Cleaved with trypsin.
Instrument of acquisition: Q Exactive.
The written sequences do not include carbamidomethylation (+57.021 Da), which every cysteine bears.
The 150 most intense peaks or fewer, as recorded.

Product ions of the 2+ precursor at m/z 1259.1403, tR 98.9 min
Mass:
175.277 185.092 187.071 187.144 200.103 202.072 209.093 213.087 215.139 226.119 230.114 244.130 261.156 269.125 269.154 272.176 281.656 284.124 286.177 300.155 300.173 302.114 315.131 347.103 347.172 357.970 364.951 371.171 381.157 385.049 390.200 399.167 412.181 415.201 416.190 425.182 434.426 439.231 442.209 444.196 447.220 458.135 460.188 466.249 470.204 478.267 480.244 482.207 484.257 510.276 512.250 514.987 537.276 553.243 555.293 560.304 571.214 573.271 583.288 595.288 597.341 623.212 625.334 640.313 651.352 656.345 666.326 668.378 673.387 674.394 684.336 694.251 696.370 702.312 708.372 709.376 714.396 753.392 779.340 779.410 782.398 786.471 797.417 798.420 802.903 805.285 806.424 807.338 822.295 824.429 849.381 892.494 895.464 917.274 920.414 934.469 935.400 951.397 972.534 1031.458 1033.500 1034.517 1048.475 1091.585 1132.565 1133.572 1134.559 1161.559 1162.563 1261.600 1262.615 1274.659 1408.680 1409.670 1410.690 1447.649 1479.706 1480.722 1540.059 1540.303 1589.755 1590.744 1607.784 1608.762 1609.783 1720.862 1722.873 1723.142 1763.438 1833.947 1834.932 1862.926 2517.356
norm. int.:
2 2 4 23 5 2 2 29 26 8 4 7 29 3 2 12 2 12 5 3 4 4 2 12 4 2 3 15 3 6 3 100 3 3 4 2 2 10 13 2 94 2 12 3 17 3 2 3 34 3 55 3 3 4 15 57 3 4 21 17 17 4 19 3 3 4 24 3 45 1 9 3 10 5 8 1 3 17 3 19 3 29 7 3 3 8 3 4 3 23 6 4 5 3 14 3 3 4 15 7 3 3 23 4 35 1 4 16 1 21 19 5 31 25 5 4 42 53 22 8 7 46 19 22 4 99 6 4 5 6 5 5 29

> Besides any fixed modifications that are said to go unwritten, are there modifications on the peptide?
No modification to report.

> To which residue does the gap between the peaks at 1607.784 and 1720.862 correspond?
For a gap of 113.078, the match is leucine or isoleucine (L/I), with residue mass 113.084.

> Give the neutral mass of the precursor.
Take the m/z, subtract 1.00728, multiply what remains by 2, and you get 2516.266 Da.

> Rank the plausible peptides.
TIAPDWILQAFECGELLIGENK
Posterior probability: 99%

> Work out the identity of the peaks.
[(399.167, "int. PDW"), (1720.862, "y15"), (447.220, "y4"), (560.304, "y5"), (512.250, "int. PDWI"), (1590.744, "y14-NH3"), (673.387, "y6"), (1479.706, "y13"), (1132.565, "y10"), (1408.680, "y12"), (213.087, "int. PD"), (786.471, "y7"), (261.156, "y2"), (215.139, "b2"), (666.326, "b6-H2O"), (187.144, "a2"), (1261.600, "y11"), (779.410, "b7-H2O"), (1607.784, "y14"), (625.334, "int. PDWIL"), (753.392, "int. PDWILQ"), (470.204, "int. APDW"), (972.534, "y9"), (284.124, "int. APD"), (460.188, "int. CGEL"), (272.176, "int. WI-CO"), (347.103, "int. ECG"), (684.336, "b6"), (244.130, "y2-NH3"), (797.417, "b7"), (1589.755, "y14-H2O"), (1833.947, "y16"), (200.103, "int. QA"), (286.177, "b3"), (347.172, "int. QAF"), (656.345, "a6"), (1091.585, "b10-H2O"), (302.114, "int. DW"), (300.173, "int. WI"), (187.071, "int. GE"), (892.494, "b8-H2O"), (798.420, "b7 iso1"), (300.155, "int. GEL"), (390.200, "y3"), (415.201, "int. DWI"), (185.092, "int. PD-CO"), (480.244, "b5-H2O"), (674.394, "y6 iso1"), (1133.572, "y10 iso1")]

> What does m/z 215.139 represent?
Ion b2 is the peak at m/z 215.139: the first 2 residues (TI), charge 1+.

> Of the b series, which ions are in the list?
b2, b3, b6 and b7.